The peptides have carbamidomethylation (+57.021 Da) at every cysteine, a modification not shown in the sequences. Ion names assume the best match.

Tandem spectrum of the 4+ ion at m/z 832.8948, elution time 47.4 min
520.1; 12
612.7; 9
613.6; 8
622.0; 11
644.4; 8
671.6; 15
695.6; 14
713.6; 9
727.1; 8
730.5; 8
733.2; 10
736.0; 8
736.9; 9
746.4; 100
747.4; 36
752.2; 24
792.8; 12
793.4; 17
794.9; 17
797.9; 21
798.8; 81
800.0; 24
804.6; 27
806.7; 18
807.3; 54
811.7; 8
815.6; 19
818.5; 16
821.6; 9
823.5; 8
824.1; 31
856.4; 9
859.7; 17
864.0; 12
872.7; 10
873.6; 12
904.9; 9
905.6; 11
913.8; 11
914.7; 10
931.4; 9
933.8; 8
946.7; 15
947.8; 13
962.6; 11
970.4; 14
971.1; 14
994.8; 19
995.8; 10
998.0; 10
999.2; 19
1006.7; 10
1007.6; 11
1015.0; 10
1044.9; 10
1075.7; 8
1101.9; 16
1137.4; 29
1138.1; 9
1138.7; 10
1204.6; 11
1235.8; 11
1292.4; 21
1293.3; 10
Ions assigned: 622.0 b10²⁺, 746.4 b6, 747.4 b6 iso1, 807.3 b13²⁺, 824.1 b21³⁺, 970.4 y18²⁺ or b16²⁺, 1235.8 b21²⁺, 1292.4 y23²⁺ or b22²⁺
Possible sequences:
* RSLLEM[+15.9949]YADFM[+15.9949]SHPDLFIGITNGATPEDR, probability 0.35
Measured neutral mass: 3327.550 Da

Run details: Source organism: Mus musculus. Recorded for this sample: strain: BALB/c; material: cochlea. The protein sample was treated with trypsin for digestion. Fragmentation: CID; instrument: LTQ Orbitrap Velos. Fragments were measured at unit resolution, so match them within 0.5 m/z.